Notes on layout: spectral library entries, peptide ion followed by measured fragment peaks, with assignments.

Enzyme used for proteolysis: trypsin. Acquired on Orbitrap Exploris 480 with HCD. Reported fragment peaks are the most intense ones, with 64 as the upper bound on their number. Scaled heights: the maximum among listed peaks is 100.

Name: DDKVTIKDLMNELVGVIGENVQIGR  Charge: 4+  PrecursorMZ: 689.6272
- 100.548 (9)
- 102.056 (13) "immonium E"
- 120.082 (11)
- 129.103 (31)
- 161.036 (9)
- 186.126 (8)
- 187.071 (9) "internal GE"
- 203.543 (8)
- 232.142 (23) "y2+"
- 234.166 (8)
- 244.095 (16) "internal NE"
- 345.226 (26) "y3+"
- 456.254 (15) "y4-NH3+"
- 458.226 (8) "b4+"
- 473.286 (66) "y4+"
- 480.230 (9)
- 491.253 (8)
- 493.281 (16) "y9++"
- 559.279 (11) "b5+"
- 572.356 (25) "y5+"
- 672.363 (24) "b6+"
- 686.400 (44) "y6+"
- 701.850 (28) "b12++"
- 702.361 (9)
- 735.400 (12)
- 757.385 (12)
- 758.401 (21) "b13++"
- 779.894 (12)
- 808.406 (13)
- 815.446 (18) "y7+"
- 827.931 (13) "b15-NH3++"
- 828.448 (10)
- 828.908 (10)
- 836.446 (41) "b15++"
- 836.942 (46) "b15++ 13C"
- 855.439 (26) "y8-NH3+"
- 871.985 (15)
- 872.465 (100) "y8+"
- 885.966 (13) "b16++"
- 985.544 (31) "y9+"
- 2337.282 (10)
P(correct): 99%

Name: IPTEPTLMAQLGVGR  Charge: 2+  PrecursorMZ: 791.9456
- 101.071 (3) "immonium Q"
- 102.056 (2) "immonium E"
- 104.053 (3) "immonium M"
- 110.072 (5)
- 120.082 (7)
- 126.954 (3)
- 126.964 (3)
- 127.076 (2)
- 129.103 (10)
- 136.077 (7)
- 143.118 (3) "internal LG-CO"
- 147.114 (2)
- 171.114 (7) "internal LG"
- 175.120 (5) "y1+"
- 181.098 (7) "internal PT-H2O"
- 183.150 (10) "a2+"
- 187.145 (2)
- 199.110 (10) "internal PT"
- 203.104 (2)
- 211.145 (10) "b2+"
- 232.142 (4) "y2+"
- 294.184 (4) "b3-H2O+"
- 300.158 (3)
- 310.142 (15) "internal PTE-H2O"
- 312.194 (8) "b3+"
- 328.152 (20) "internal PTE"
- 388.232 (6) "y4+"
- 397.208 (3)
- 413.242 (5) "a4+"
- 423.223 (9) "b4-H2O+"
- 441.237 (19) "b4+"
- 442.246 (2)
- 501.319 (5) "y5+"
- 514.278 (2)
- 527.253 (2)
- 571.825 (18) "y11++"
- 629.374 (8) "y6+"
- 639.343 (4) "b6+"
- 652.311 (2)
- 700.414 (15) "y7+"
- 726.392 (5) "y14-H2O++"
- 732.404 (3)
- 735.396 (36) "y14++"
- 764.403 (2)
- 764.891 (3)
- 782.931 (5) "p-H2O++"
- 783.421 (4) "p-NH3++"
- 794.339 (3)
- 831.453 (21) "y8+"
- 851.404 (2)
- 926.511 (2)
- 939.451 (3)
- 944.536 (9) "y9+"
- 1000.485 (2)
- 1045.607 (9)
- 1046.589 (4)
- 1142.642 (100) "y11+"
- 1144.631 (3)
- 1253.671 (3) "y12-H2O+"
- 1271.686 (12) "y12+"
- 1372.737 (25) "y13+"
- 1382.707 (2)
- 1469.777 (5) "y14+"
- 1470.818 (2)
P(correct): 90%

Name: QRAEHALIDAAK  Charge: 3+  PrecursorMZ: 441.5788
- 110.072 (28) "immonium H"
- 129.103 (25) "y1-H2O+"
- 130.087 (15) "y1-NH3+"
- 136.077 (13)
- 147.113 (25) "y1+"
- 159.097 (3)
- 159.114 (100)
- 175.121 (9)
- 185.166 (7)
- 187.109 (60)
- 199.146 (3)
- 199.179 (3)
- 213.162 (5)
- 217.139 (8)
- 218.151 (6) "y2+"
- 239.116 (3)
- 266.162 (6)
- 284.173 (14)
- 286.178 (17)
- 288.658 (3)
- 289.148 (6)
- 289.190 (7) "y3+"
- 297.661 (20)
- 300.155 (4) "internal IDA"
- 303.146 (4) "b5-NH3++"
- 311.178 (3)
- 311.658 (30) "b5++"
- 329.184 (3)
- 333.180 (6)
- 338.176 (4) "b6-H2O++"
- 343.205 (4)
- 347.177 (25) "b6++"
- 348.726 (17)
- 371.196 (6) "internal IDAA"
- 385.222 (20)
- 389.721 (4)
- 403.718 (19) "b7++"
- 425.240 (4)
- 433.258 (4)
- 435.575 (3) "p-H2O+++"
- 435.905 (4) "p-NH3+++"
- 451.268 (3)
- 452.258 (4)
- 460.263 (5) "b8++"
- 484.290 (33)
- 485.252 (11) "b4+"
- 508.775 (3) "b9-H2O++"
- 509.267 (4) "b9-NH3++"
- 517.298 (12) "y5+"
- 517.776 (26) "b9++"
- 553.293 (3) "b10++"
- 554.304 (5)
- 568.349 (5)
- 579.366 (4)
- 597.377 (54)
- 622.310 (10) "b5+"
- 630.382 (11) "y6+"
- 638.339 (11)
- 667.393 (3)
- 678.431 (4)
- 693.347 (8) "b6+"
- 696.443 (90)
- 701.422 (8) "y7+"
- 806.428 (4) "b7+"
P(correct): 99%

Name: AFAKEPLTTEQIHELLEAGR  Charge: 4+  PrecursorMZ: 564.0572
- 102.056 (3) "immonium E"
- 110.072 (3) "immonium H"
- 120.081 (20) "immonium F"
- 129.103 (11)
- 136.076 (38)
- 175.121 (6) "y1+"
- 191.119 (19) "a2+"
- 199.182 (5)
- 200.141 (5)
- 203.105 (2)
- 215.141 (5)
- 219.114 (7) "b2+"
- 222.658 (3)
- 233.166 (9)
- 235.146 (62)
- 249.161 (8)
- 261.162 (3)
- 263.140 (62)
- 277.156 (4)
- 286.142 (3)
- 303.178 (3) "y3+"
- 329.185 (4) "internal AKE"
- 365.221 (4)
- 376.229 (8)
- 389.254 (2)
- 426.238 (2) "internal AKEP"
- 432.222 (6) "y4+"
- 433.242 (4)
- 462.753 (4) "y8++"
- 476.256 (3) "internal FAKE"
- 490.301 (17)
- 545.306 (5) "y5+"
- 547.294 (6) "b5+"
- 555.057 (2)
- 555.304 (3)
- 558.628 (13)
- 574.821 (3)
- 605.328 (33)
- 625.345 (3)
- 638.838 (4) "y11-H2O++"
- 644.344 (7) "b6+"
- 647.843 (7) "y11++"
- 658.390 (7) "y6+"
- 660.861 (4)
- 673.360 (4)
- 698.368 (11) "y12++"
- 725.378 (8) "b13-NH3++"
- 731.385 (4)
- 733.425 (3)
- 739.891 (3) "y13-H2O++"
- 748.898 (12) "y13++"
- 752.398 (100)
- 757.437 (5) "b7+"
- 787.433 (9) "y7+"
- 835.951 (2)
- 844.955 (3) "y15-H2O++"
- 853.959 (10) "y15++"
- 865.483 (99)
- 867.456 (2)
- 901.461 (13)
- 909.477 (2) "y16-H2O++"
- 924.496 (13) "y8+"
- 1028.550 (17)
- 1037.584 (4) "y9+"
P(correct): 99%